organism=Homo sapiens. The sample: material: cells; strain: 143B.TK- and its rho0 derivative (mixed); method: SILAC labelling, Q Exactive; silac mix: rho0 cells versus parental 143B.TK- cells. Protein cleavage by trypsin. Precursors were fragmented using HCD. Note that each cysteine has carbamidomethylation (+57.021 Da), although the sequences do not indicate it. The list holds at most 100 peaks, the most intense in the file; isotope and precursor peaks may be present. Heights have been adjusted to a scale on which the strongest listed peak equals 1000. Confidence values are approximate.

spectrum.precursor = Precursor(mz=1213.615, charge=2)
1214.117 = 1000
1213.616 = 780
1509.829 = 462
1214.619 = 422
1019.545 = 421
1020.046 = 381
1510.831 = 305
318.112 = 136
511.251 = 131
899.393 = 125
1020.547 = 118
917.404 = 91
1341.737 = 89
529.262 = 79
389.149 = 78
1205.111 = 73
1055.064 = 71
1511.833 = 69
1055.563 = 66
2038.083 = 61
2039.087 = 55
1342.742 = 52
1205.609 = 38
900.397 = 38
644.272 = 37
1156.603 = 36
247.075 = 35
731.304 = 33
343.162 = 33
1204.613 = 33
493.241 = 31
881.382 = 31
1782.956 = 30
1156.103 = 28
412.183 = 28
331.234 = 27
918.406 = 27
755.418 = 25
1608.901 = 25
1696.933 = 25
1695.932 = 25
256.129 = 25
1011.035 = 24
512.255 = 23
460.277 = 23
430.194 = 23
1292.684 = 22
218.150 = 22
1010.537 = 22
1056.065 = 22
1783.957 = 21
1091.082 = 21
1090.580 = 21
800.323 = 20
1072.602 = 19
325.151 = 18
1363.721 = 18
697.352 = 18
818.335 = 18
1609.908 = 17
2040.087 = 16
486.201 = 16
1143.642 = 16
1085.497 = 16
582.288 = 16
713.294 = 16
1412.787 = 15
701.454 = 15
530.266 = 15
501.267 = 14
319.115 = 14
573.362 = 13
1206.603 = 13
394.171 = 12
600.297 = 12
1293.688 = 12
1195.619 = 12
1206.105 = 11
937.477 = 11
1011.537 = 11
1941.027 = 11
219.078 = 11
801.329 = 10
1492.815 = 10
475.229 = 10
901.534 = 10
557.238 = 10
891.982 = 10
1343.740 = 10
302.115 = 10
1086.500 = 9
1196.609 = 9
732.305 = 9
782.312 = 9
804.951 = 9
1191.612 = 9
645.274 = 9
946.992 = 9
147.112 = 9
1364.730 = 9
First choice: DMAAPGTSSVPAPTAGNAEKLEIAK
Probability correct: 99%
Next best: none close
Calculated monoisotopic mass: 2425.2159 Da
Bond coverage: 20 of 24
Protein match: Probable ATP-dependent RNA helicase DDX46 (DDX46, Q7L014)
Protein positions: 829-853
Protein's organism: Homo sapiens
Identified fragments: 147.112: y(1), 218.150: y(2), 331.234: y(3), 460.277: y(4), 573.362: y(5), 701.454: y(6), 901.534: y(8), 1072.602: y(10), 1143.642: y(11), 1341.737: y(13), 1412.787: y(14), 1509.829: y(15), 755.418: y(15)++, 1608.901: y(16), 804.951: y(16)++, 1695.932: y(17), 1782.956: y(18), 891.982: y(18)++, 1941.027: y(20), 2038.083: y(21), 1019.545: y(21)++, 1055.064: y(22)++, 1090.580: y(23)++, 1156.103: y(24)++, 247.075: b(2), 318.112: b(3), 389.149: b(4), 486.201: b(5), 644.272: b(7), 731.304: b(8), 818.335: b(9), 917.404: b(10), 1085.497: b(12), 1010.537: y(21)-H2O++, 713.294: b(8)-H2O, 800.323: b(9)-H2O, 899.393: b(10)-H2O, 219.078: a(2), 1204.613: parent-H2O++, 1205.111: parent-NH3++, 1213.616: parent++, 256.129: int PGT, 343.162: int PGTS, 430.194: int PGTSS, 529.262: int PGTSSV, 319.115: b(3) 13C, 530.266: int PGTSSV 13C, 645.274: b(7) 13C, 732.305: b(8) 13C, 801.329: b(9)-H2O 13C, 900.397: b(10)-H2O 13C, 918.406: b(10) 13C, 1011.035: y(21)-H2O++ 13C, 1011.537: y(21)-H2O++ 13C2, 1020.046: y(21)++ 13C, 1020.547: y(21)++ 13C2, 1055.563: y(22)++ 13C, 1056.065: y(22)++ 13C2, 1086.500: b(12) 13C, 1091.082: y(23)++ 13C, 1156.603: y(24)++ 13C, 1205.609: parent-NH3++ 13C, 1206.105: parent-NH3++ 13C2, 1206.603: parent-NH3++ 13C3, 1214.117: parent++ 13C, 1214.619: parent++ 13C2, 1342.742: y(13) 13C, 1343.740: y(13) 13C2, 1510.831: y(15) 13C, 1511.833: y(15) 13C2, 1609.908: y(16) 13C, 1696.933: y(17) 13C, 1783.957: y(18) 13C, 2039.087: y(21) 13C, 2040.087: y(21) 13C2